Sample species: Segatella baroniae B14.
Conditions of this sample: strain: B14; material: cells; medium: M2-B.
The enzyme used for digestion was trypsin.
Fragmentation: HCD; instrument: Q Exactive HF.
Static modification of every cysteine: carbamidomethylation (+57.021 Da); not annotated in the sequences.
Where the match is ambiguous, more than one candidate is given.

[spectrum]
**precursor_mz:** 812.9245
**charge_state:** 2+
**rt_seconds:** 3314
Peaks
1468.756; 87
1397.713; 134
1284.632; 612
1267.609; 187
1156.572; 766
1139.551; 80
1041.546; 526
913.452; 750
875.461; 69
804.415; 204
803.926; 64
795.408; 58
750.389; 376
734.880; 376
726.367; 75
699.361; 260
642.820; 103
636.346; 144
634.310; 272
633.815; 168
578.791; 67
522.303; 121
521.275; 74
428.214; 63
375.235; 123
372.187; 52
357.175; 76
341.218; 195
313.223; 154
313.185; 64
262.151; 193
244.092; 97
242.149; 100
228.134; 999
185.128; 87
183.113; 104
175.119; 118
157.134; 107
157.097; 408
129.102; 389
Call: GVALQDKYNNFISR (very strong)
Intensity explained: 98% | From protein: Putative lipoprotein (PBR_1964, D8DWD4) | Residues: 489-502 | Protein's organism: Segatella baroniae | Neutral mass: 1623.834 Da
Fragment matches: 129.102 [a2], 157.097 [b2], 157.134 [AL-CO internal], 175.119 [y1], 185.128 [AL internal], 228.134 [b3], 242.149 [LQ internal], 244.092 [QD internal], 262.151 [y2], 313.185 [ALQ internal], 313.223 [a4], 341.218 [b4], 357.175 [LQD internal], 372.187 [QDK internal], 375.235 [y3], 428.214 [ALQD internal], 521.275 [y8 2+], 522.303 [y4], 578.791 [y9 2+], 633.815 [y10-H2O 2+], 634.310 [y10-NH3 2+], 636.346 [y5], 642.820 [y10 2+], 699.361 [y11 2+], 726.367 [y12-NH3 2+], 734.880 [y12 2+], 750.389 [y6], 803.926 [p-H2O 2+], 804.415 [p-NH3 2+], 875.461 [b8], 913.452 [y7], 1041.546 [y8], 1139.551 [y9-NH3], 1156.572 [y9], 1267.609 [y10-NH3], 1284.632 [y10], 1397.713 [y11], 1468.756 [y12]